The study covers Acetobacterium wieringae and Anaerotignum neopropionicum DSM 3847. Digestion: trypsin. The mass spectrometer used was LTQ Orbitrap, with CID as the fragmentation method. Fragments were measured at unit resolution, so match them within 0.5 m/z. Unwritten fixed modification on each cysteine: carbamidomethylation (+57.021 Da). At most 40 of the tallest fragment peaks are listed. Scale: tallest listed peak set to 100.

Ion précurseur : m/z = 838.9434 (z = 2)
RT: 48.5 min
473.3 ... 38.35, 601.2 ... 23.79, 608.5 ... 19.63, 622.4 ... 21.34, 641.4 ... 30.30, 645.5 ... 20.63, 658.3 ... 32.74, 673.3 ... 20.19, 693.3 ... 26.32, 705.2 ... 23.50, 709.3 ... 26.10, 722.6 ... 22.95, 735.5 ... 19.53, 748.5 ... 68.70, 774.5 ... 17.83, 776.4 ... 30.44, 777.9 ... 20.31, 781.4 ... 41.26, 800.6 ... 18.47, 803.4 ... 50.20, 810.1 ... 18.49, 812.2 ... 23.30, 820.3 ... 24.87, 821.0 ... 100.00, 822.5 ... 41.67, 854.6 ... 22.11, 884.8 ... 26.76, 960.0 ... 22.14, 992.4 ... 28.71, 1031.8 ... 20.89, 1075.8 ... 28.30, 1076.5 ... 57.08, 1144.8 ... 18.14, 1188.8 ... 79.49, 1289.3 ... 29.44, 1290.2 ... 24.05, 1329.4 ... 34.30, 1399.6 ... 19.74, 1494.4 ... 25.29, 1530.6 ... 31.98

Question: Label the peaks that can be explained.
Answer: y6+ (601.2); y7+ +M[+15.9949] (748.5); y10+ +DLV (1075.8); y11+ +L (1188.8); y15++ (803.4); b10+ (1076.5); b15+ (1530.6); b14-H2O+ (1399.6)

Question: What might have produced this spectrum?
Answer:
  AGCTVLDLVM[+15.9949]NVGALK [0.99]

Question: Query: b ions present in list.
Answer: b10 and b15.

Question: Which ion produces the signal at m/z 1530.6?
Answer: mz=1530.6; ion=b15+; description=the first 15 residues (AGCTVLDLVMNVGAL), charge 1+

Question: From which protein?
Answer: Deoxyribose-phosphate aldolase (deoC, A0ABY6HBS5, Acetobacterium wieringae), residues 93 to 108 (other genes whose proteins hold it: 1).

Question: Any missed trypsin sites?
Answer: Zero missed sites.